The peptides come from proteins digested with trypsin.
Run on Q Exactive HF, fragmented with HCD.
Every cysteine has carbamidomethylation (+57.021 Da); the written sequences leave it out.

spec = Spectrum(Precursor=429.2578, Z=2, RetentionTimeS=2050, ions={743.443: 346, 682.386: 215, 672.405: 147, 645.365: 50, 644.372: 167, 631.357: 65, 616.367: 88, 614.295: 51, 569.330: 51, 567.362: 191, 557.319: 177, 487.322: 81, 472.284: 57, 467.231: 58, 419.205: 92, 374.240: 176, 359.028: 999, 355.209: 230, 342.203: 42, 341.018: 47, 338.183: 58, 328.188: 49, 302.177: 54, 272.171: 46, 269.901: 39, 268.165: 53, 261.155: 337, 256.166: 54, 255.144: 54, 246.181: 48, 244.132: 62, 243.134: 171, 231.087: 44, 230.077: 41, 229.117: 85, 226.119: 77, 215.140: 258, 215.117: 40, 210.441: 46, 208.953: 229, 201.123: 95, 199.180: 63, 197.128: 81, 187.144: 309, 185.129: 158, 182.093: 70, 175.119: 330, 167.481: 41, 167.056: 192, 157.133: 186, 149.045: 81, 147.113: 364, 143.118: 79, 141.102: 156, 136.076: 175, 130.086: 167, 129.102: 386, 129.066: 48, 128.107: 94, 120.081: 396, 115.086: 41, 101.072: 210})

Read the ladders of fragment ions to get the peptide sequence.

The precursor m/z of 429.2578 at charge 2+ translates to a neutral mass of 856.501 Da.

y series, read from the C-terminus, starting from water plus a proton (19.018):
y1 147.113: +128.095 = K
y2 261.155: +114.042 = N
y3 374.240: +113.085 = L/I
y4 487.322: +113.082 = L/I
y5 616.367: +129.045 = E
Interval from the last y ion to the full peptide (MH+): 241.14 = tentatively L/I + Q, order unknown

Sequence with mass gaps: {241.14}ELLNK. Leu and Ile weigh the same, so both are written L.

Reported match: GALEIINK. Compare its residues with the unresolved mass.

GAL weighs 241.143, for the gap of 241.14.
Whole peptide: calculated 856.502 Da, measured 856.501.

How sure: 0.99
Peak identities:
101.072	a2
129.066	b2
129.102	y1-H2O
130.086	y1-NH3
147.113	y1
244.132	y2-NH3
261.155	y2
374.240	y3
487.322	y4
616.367	y5